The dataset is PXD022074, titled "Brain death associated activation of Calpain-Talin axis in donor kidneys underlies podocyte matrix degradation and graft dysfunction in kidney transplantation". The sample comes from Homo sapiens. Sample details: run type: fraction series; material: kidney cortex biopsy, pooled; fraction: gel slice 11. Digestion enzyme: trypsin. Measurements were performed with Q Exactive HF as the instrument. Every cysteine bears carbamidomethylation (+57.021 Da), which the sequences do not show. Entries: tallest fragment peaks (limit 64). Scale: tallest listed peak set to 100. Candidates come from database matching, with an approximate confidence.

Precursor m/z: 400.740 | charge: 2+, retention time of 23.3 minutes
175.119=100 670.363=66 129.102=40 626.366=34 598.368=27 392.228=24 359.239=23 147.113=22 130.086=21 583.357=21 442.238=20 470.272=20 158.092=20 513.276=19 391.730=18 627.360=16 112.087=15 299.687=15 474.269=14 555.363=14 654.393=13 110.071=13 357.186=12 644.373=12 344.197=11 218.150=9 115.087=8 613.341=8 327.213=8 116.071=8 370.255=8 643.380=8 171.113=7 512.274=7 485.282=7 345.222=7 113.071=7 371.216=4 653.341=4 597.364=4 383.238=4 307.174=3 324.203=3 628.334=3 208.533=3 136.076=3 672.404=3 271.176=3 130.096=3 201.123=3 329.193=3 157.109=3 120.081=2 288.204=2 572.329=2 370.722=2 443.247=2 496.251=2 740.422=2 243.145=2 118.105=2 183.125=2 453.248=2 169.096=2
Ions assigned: immonium R-17 at 112.09, y1-18 at 157.11, y1-17 at 158.09, b2 at 171.11, y1 at 175.12, y2-17 at 271.18, y2 at 288.20, y5-17(2+) at 307.17, b3 at 327.21, y6(2+) at 344.20, y3 at 359.24, p-18(2+) at 391.73, p-17(2+) at 392.23, b4 at 442.24, y4 at 474.27, a5 at 485.28, b5-17 at 496.25, b5 at 513.28, a6 at 598.37, y5-17 at 613.34, b6 at 626.37, y6-17 at 670.36
Possible peptides:
* IGRDALR (probable, 95%)
Chemical formula: C33H61N13O10 | Calculated monoisotopic mass: 799.4664 Da | Matched intensity: 56% | Measured neutral mass: 799.465 Da | Stretches of unproven order: none